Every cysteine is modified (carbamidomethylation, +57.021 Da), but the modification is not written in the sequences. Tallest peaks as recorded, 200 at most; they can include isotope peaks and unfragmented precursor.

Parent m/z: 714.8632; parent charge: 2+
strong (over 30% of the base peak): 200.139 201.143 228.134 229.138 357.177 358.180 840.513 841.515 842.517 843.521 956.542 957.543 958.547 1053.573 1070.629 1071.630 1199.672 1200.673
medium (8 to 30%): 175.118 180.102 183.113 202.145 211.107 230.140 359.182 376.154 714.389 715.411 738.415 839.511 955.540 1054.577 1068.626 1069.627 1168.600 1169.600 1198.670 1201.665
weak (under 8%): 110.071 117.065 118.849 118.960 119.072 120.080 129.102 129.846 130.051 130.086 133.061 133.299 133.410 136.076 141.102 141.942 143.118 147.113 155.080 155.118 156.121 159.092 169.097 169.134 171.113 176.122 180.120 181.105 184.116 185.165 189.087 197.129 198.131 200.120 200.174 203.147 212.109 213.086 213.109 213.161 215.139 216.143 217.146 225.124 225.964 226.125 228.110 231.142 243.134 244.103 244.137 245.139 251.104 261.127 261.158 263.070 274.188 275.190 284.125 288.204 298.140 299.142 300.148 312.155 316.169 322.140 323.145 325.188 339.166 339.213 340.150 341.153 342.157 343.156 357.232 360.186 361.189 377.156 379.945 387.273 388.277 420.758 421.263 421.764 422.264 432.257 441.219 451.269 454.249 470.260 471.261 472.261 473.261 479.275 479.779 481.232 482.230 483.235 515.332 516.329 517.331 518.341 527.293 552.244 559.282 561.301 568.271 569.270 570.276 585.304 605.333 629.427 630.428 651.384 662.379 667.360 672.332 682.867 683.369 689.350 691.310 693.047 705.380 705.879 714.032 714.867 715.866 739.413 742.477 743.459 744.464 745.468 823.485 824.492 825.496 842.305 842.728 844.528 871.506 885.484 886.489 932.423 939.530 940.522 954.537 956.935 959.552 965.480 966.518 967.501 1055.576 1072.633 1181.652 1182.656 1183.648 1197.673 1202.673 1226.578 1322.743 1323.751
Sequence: IM(+15.99)DPAFSSLYLR (good)
PTMs: oxidation on M2; Elemental formula: C65H101N15O19S; Theoretical neutral mass: 1427.7119 Da; Backbone bonds with an ion: 8 of 11; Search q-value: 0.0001; Neutral mass: 1427.712 Da
Interpreted peaks: y1 (175.118), y2 (288.204), y3 (451.269), y5 (651.384), y6 (738.415), y7 (885.484), y9 (1053.573), y9(2+) (527.293), y10 (1168.600), b2 (261.127), b3 (376.154), b6 (691.310), b2-64 (197.129), b3-64 (312.155), precursor-64(2+) (682.867), precursor(2+) (714.867), imm(F) (120.080), imm(Y) (136.076), y1 iso1 (176.122), b2-64 iso1 (198.131), b3 iso1 (377.156), precursor-64(2+) iso1 (683.369), y6 iso1 (739.413), y7 iso1 (886.489), y9 iso1 (1054.577), y9 iso2 (1055.576), y10 iso1 (1169.600)

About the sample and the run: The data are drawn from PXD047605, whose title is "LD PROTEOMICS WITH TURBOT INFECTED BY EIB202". Organism(s): Scophthalmus maximus. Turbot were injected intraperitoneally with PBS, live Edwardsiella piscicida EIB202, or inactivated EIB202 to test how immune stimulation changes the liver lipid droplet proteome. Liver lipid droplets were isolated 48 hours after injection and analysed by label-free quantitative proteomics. Recorded for this sample: material: liver lipid droplets; time: 48 hours post-injection; treatment: PBS injection (control). The proteins underwent trypsin digestion. Peptides were fragmented with HCD and the spectra were recorded on Q Exactive HF.